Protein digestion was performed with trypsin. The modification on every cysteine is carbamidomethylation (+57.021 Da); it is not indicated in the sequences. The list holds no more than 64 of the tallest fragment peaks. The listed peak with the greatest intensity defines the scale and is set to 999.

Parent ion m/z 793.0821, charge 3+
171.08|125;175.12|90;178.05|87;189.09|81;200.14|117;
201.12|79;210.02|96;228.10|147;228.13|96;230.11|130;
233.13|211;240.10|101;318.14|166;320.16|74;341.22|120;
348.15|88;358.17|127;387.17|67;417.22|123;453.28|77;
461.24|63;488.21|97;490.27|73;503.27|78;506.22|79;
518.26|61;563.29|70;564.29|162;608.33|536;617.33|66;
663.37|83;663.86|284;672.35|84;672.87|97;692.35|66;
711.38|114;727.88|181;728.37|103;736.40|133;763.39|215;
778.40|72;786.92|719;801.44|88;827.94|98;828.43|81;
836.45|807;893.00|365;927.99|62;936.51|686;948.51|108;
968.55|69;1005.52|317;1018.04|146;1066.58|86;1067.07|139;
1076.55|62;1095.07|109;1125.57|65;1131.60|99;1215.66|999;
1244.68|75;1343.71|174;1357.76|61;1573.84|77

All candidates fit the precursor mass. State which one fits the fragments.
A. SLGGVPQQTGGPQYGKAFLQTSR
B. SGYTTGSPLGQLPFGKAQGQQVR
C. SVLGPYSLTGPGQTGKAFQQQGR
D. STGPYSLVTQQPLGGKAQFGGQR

D, sequence STGPYSLVTQQPLGGKAQFGGQR. For the b and y ions, the match counts are 3 for A, 3 for B, 3 for C and 22 for D.

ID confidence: very strong, 99%
Identified fragments: y1 at 175.12; y4 at 417.22; y5 at 564.29; y6 at 692.35; y7 at 763.39; y9 at 948.51; y10 at 1005.52; y10++ at 503.27; y12 at 1215.66; y12++ at 608.33; y13 at 1343.71; y13++ at 672.35; y14++ at 736.40; y15++ at 786.92; y16++ at 836.45; y17++ at 893.00; y18++ at 936.51; y19++ at 1018.04; y20++ at 1066.58; y20+++ at 711.38; y21++ at 1095.07; b2 at 189.09; b5 at 506.22; y13-NH3++ at 663.86; y14-NH3++ at 727.88; y15-NH3++ at 778.40; y16-NH3++ at 827.94; y18-NH3++ at 927.99; b2-H2O at 171.08; b3-H2O at 228.10; b5-H2O at 488.21; KA internal at 200.14; SL internal at 201.12; LGG internal at 228.13; TQ internal at 230.11; GPY internal at 318.14; PYS internal at 348.15; TQQ internal at 358.17; PLGGK internal at 453.28; PYSL internal at 461.24